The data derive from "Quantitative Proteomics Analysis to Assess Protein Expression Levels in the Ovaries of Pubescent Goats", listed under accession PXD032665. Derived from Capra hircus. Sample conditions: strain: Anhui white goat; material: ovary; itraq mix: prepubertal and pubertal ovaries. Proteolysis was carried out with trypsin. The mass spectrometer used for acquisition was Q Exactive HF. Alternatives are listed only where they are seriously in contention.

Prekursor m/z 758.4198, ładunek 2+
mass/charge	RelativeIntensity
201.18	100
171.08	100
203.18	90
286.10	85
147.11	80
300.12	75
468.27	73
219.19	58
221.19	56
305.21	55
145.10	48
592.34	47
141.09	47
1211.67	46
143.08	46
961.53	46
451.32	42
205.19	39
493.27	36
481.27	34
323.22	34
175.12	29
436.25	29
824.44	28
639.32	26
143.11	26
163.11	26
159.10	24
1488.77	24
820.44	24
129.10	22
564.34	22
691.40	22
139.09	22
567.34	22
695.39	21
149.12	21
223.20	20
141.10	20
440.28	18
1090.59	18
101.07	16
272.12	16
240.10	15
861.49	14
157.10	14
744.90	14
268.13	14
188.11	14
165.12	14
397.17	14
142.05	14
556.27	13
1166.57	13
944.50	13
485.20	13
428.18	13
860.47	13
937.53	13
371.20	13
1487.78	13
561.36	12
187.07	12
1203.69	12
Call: (+304.21)-MGVVEC(+71.04)AK(+304.21) - 0.40 / anything else - 0.60
Marked peaks: 305.21 = intact tag, 436.25 = b1, 451.32 = y1, 493.27 = b2, 564.34 = a3, 592.34 = b3, 691.40 = b4, 820.44 = b5